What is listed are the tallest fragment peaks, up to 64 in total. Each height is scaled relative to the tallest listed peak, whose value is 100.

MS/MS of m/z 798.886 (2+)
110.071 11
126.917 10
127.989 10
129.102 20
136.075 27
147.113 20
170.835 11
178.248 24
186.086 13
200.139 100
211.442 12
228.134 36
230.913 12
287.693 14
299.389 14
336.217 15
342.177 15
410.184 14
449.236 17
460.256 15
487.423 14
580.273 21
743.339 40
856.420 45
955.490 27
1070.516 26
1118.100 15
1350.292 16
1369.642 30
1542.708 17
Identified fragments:
- 147.113: y1+
- 449.236: y4+
- 580.273: y5+
- 743.339: y6+
- 856.420: y7+
- 955.490: y8+
- 1070.516: y9+
- 1369.642: y12+
- 228.134: b2+
- 342.177: b3+
- 129.102: y1-H2O+
- 200.139: a2+
- 186.086: internal NA
- 136.075: imm Y
Ranked matches:
1) NINNADVIYMNSTK (prob. 99%)
Modifications: none; Calculated mass: 1595.7614 Da

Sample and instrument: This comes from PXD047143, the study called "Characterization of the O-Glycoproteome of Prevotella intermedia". Sample origin: Prevotella intermedia ATCC 25611 = DSM 20706. Sample details: strain: ATCC 25611. For digestion, trypsin was used. Acquisition was done on Orbitrap Fusion Lumos.